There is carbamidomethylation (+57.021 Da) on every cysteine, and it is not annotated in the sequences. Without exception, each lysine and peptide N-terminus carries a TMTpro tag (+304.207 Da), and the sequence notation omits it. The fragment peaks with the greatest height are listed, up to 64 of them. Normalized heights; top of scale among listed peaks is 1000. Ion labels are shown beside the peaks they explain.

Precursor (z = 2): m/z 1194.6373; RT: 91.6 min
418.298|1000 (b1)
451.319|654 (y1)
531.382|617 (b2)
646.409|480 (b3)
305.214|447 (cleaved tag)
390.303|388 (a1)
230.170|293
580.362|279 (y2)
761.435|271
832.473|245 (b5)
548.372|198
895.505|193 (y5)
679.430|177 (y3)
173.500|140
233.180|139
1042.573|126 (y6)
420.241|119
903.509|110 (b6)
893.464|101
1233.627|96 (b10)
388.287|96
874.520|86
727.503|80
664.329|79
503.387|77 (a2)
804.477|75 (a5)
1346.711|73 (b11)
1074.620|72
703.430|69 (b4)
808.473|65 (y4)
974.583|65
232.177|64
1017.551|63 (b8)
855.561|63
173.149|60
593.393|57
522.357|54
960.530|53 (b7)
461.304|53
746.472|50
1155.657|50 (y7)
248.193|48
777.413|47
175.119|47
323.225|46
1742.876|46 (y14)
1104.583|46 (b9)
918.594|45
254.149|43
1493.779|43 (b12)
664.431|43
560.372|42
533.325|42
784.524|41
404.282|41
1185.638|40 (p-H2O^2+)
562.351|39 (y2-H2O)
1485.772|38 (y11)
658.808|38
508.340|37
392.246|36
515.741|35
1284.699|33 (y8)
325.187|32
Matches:
1. LLDGEAGGSELFSEVEK (0.99)
PTMs: only the fixed ones
Formula: C93[13C]14H172N20[15N]4O36
Mass error: -4.9 ppm
Share of listed intensity explained: 67%
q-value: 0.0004
Measured neutral mass: 2387.260 Da

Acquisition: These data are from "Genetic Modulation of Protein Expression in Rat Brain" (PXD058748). Sample: Rattus norvegicus. Sample conditions: material: whole brain. For digestion, trypsin was used. Instrument used: Orbitrap Fusion. Fragmentation used: HCD.